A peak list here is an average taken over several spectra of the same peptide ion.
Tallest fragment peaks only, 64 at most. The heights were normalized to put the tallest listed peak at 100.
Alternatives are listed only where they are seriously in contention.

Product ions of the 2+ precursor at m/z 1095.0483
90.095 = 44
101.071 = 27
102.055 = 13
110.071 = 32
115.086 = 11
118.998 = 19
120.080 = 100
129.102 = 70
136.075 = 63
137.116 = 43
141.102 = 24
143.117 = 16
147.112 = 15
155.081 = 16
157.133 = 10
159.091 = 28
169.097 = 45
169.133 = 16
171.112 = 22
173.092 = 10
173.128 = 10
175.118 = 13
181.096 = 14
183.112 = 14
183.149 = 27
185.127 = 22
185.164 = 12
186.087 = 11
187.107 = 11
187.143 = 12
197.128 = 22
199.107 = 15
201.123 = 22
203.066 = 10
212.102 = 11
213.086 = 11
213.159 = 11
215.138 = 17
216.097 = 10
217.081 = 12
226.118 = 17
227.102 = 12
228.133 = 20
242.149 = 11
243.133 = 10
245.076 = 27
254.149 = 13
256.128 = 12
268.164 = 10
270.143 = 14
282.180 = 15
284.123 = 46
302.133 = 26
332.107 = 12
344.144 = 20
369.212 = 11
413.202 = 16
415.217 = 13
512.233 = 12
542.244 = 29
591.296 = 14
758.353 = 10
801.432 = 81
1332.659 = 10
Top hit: N[Deamidated]SVIDEVVVCDTIPLSDEIK
Probability: 0.90
Mods: deamidation on N1 | Elemental formula: C94H157N21O36S | Calculated monoisotopic mass: 2188.0821 Da | Intensity explained: 23% | Bond coverage: 8 of 19 | Protein's organism: Escherichia coli
Identified fragments: y7 801.43, y1-H2O 129.10, b3-H2O 284.12, b3 302.13, y1 147.11, y5 591.30, b4 415.22, imm. E 102.06, b5-H2O 512.23, b7 758.35, y12 1332.66, b2 203.07

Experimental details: The sample under study is from Escherichia coli. Ion dissociation was performed by HCD.